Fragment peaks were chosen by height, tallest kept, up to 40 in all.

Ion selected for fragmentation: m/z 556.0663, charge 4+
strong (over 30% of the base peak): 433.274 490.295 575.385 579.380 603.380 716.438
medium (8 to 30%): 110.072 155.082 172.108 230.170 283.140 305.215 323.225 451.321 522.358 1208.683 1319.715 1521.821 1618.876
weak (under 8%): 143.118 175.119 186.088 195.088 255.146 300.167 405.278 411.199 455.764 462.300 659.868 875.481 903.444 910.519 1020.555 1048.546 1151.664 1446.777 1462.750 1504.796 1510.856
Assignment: [TMTpro]-QGIPGQQGIQGHHGAK[TMTpro] - firm
Modifications: a TMTpro tag on the N-terminus and a TMTpro tag on K16
Molecular formula: C84[13C]14H159N27[15N]4O27
Mass error: -0.5 ppm
Matched intensity: 84%
Backbone bonds with an ion: 11 of 15
Source protein: Collagen alpha-1(XXI) chain (COL21A1, Q96P44)
Location: 718-733
Protein's organism: Homo sapiens
Assigned peaks:
  451.321 y1
  522.358 y2
  579.380 y3
  716.438 y4
  910.519 y6
  455.764 y6++
  1151.664 y8
  1208.683 y9
  1521.821 y12
  1618.876 y13
  433.274 b1
  490.295 b2
  603.380 b3
  1319.715 y10-NH3
  1504.796 y12-NH3
  405.278 a1
  462.300 a2
  575.385 a3
  155.082 int. PG
  186.088 int. GQ
  195.088 int. GH
  283.140 int. PGQ
  411.199 int. PGQQ
  110.072 imm. H
  305.215 intact tag

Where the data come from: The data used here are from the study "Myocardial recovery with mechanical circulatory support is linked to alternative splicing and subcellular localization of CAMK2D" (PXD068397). This one is from Homo sapiens. enzyme=trypsin. Instrument | Q Exactive HF-X. These are deconvoluted peaks, so an ion of higher charge, the precursor included, can appear at its 1+ m/z.